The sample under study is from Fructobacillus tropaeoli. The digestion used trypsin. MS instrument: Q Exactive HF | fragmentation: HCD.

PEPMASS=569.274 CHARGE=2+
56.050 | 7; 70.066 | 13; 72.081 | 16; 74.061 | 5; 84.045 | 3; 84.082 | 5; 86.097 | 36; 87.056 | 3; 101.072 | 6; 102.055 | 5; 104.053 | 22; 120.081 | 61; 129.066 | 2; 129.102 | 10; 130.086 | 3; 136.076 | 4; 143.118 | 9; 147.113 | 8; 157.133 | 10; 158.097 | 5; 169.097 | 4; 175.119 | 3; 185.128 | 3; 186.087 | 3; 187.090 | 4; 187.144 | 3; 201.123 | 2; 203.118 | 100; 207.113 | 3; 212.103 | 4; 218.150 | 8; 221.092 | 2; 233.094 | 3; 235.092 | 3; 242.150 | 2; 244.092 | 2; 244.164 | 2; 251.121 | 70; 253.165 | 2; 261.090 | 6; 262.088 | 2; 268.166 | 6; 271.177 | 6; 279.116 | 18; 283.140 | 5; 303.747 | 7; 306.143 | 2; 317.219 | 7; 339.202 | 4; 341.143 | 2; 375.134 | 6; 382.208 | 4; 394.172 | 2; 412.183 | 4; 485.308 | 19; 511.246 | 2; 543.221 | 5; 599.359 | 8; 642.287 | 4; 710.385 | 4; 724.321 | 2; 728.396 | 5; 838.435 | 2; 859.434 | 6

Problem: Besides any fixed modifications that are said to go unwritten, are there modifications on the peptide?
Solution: No modifications to list.

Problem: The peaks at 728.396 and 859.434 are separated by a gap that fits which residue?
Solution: The two peaks differ by 131.038; this matches methionine (M), residue mass 131.040.

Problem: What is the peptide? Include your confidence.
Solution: FMMENPAVAK (near certain, 99%)

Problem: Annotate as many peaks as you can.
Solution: {"70.066": "immonium P", "72.081": "immonium V", "84.045": "immonium E-H2O", "84.082": "immonium K-NH3", "87.056": "immonium N", "102.055": "immonium E", "104.053": "immonium M", "120.081": "immonium F", "129.102": "y1-H2O", "130.086": "y1-NH3", "147.113": "y1", "169.097": "PA internal", "201.123": "y2-NH3", "212.103": "NP internal", "218.150": "y2", "233.094": "ME-CO internal", "242.150": "AVA internal", "244.092": "EN internal", "251.121": "a2", "261.090": "ME internal", "268.166": "PAV internal", "279.116": "b2", "283.140": "NPA internal", "317.219": "y3", "339.202": "PAVA internal", "341.143": "ENP internal", "375.134": "MEN internal", "382.208": "NPAV internal", "412.183": "ENPA internal", "485.308": "y5", "710.385": "y7-H2O", "728.396": "y7", "859.434": "y8"}

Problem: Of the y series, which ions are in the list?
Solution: y1, y2, y3, y5, y7 and y8.

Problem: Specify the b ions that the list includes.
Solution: b2.

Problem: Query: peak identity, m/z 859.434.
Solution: The peak at m/z 859.434 belongs to y8, i.e. the last 8 residues (MENPAVAK), charge 1+.

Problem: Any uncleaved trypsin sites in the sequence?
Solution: There are none.